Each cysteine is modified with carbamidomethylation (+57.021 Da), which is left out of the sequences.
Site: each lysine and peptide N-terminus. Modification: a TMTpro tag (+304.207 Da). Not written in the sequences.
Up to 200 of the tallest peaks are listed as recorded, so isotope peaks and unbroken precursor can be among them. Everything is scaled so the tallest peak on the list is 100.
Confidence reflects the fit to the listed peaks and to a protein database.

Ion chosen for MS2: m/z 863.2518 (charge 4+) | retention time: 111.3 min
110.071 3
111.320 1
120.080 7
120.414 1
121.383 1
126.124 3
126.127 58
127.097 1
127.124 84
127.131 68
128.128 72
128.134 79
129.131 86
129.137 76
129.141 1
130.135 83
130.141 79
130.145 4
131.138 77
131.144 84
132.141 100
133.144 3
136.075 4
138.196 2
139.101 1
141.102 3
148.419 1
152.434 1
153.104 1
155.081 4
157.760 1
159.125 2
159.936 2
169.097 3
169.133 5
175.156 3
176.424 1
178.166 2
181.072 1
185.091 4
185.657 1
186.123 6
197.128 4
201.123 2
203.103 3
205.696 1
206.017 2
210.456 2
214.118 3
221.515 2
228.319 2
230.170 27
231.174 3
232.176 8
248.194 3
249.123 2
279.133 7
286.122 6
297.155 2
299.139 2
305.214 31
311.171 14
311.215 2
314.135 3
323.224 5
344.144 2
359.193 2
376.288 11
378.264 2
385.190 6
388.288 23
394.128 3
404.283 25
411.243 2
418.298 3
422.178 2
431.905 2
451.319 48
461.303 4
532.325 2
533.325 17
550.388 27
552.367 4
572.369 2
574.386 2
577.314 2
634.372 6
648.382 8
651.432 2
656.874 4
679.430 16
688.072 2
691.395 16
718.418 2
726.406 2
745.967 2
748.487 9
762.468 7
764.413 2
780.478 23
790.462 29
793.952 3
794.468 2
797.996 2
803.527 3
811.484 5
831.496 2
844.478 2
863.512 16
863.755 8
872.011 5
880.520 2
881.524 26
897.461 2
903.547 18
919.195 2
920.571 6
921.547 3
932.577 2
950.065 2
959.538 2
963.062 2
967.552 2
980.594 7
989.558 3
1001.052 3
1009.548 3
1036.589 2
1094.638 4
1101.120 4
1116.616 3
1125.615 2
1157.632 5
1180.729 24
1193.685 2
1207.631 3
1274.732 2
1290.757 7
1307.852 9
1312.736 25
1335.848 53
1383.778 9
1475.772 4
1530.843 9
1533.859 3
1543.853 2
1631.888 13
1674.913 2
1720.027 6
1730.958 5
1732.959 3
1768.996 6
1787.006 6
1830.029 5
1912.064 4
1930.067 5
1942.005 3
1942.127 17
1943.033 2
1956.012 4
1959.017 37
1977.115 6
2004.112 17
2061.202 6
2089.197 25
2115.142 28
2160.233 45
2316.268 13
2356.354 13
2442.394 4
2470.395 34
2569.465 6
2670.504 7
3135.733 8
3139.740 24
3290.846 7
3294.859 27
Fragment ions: nothing assigned
Peptide candidates: none found

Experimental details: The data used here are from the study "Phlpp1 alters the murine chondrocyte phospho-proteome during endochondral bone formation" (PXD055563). The sample is from Mus musculus. The sample: material: chondrocytes; extract: total protein (unenriched); fraction: 06. The enzyme used for digestion was trypsin. Data acquired on Orbitrap Fusion Lumos.